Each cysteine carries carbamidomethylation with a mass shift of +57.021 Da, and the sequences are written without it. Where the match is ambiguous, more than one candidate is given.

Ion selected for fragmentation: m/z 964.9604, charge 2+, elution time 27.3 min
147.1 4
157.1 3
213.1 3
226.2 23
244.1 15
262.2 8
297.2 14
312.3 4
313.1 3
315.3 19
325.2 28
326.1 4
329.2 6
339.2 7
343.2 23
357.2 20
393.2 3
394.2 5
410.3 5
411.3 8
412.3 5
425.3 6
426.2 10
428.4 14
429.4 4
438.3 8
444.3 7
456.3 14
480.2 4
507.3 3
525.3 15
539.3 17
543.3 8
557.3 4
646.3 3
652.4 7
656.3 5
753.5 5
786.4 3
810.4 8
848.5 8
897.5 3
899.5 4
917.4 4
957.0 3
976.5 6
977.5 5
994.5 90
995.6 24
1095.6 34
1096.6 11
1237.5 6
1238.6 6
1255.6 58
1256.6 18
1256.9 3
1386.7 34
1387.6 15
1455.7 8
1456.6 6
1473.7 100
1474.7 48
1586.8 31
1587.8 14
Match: VGSVISMCTPSGTLNYDK
P(correct): 99%
Mods: only the fixed ones; Chemical formula: C81H133N21O29S2; Matched intensity: 83%; Source protein: 4-hydroxybutyrate--CoA ligase [ADP-forming] (Nmar_0206, A9A1Y1); Protein positions: 375-392; Species: Nitrosopumilus maritimus
Matched peaks: {"y13": 1473.7, "y9": 994.5, "y11": 1255.6, "y13 isotope": 1474.7, "y12": 1386.7, "y10": 1095.6, "y14": 1586.8, "b4-H2O": 325.2, "y9 isotope": 995.6, "b3-H2O": 226.2, "b4": 343.2, "a4": 315.3, "y11 isotope": 1256.6, "y4": 539.3, "b3": 244.1, "y12 isotope": 1387.6, "b6-H2O": 525.3, "a5": 428.4, "y14 isotope": 1587.8, "b5": 456.3, "y10 isotope": 1096.6, "b6": 543.3, "b5-H2O": 438.3, "y2": 262.2, "y7": 810.4, "y13-H2O": 1455.7, "y5": 652.4, "y11-NH3": 1238.6, "y3": 425.3, "y9-H2O": 976.5, "y11-H2O": 1237.5, "b7-H2O": 656.3, "y6": 753.5, "y1": 147.1, "b9-H2O": 917.4, "y8": 897.5, "b2": 157.1, "a7": 646.3}

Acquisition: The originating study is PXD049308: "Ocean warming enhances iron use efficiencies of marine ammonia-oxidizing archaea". Taxonomy: Nitrosopumilus maritimus SCM1. Cleaved with trypsin. Measurements were performed with Orbitrap Fusion as the instrument. Fragment m/z values are accurate only to about 0.5.